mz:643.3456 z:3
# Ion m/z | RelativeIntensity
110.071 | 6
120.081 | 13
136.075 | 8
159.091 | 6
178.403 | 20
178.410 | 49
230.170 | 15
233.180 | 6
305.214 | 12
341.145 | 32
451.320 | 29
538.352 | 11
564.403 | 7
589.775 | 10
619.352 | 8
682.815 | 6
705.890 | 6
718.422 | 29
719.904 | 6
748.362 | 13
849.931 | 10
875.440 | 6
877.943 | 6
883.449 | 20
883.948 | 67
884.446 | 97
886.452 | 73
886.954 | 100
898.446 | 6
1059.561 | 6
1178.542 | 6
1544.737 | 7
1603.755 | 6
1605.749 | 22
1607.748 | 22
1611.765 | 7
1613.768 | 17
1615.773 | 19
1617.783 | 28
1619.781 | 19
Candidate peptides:
* [TMTpro]-TSFQMAGEWLK[TMTpro] with a sodium ion in place of a proton (+21.982 Da); the site is not settled, 40%
Identified fragments: 120.08: imm. F; 159.09: imm. W; 305.21: cleaved tag; 451.32: y1; 564.40: y2; 1178.54: b8

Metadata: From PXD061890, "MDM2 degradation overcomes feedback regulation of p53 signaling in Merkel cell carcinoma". The analysed material came from Homo sapiens. Digestion: trypsin. The instrument in this experiment was Orbitrap Fusion Lumos; ions were fragmented by HCD.